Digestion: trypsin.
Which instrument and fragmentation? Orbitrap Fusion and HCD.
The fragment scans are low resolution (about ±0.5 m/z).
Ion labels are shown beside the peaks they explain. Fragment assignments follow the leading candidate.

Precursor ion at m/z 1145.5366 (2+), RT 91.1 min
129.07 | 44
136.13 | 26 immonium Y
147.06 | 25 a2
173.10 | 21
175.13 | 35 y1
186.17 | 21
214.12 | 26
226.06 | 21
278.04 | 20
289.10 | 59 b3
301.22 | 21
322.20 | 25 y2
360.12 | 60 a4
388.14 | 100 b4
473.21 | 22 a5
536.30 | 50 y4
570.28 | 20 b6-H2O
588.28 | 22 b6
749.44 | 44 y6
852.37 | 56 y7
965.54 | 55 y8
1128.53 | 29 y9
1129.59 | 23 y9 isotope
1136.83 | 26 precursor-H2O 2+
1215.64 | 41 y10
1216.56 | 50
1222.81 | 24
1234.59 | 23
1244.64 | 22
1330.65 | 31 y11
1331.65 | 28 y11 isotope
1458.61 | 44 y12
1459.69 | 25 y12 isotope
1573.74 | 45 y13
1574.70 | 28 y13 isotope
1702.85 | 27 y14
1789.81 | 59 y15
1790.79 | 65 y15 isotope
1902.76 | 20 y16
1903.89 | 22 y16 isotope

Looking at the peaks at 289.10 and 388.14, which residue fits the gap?
The spacing comes out at 99.04. That corresponds to valine (V), residue mass 99.07.

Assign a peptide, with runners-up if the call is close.
SSNVLSEDQDSYLCNVTLFR
Confidence: 99%

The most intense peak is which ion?
The peak at m/z 388.14 is assigned to b4, which represents the first 4 residues (SSNV), charge 1+.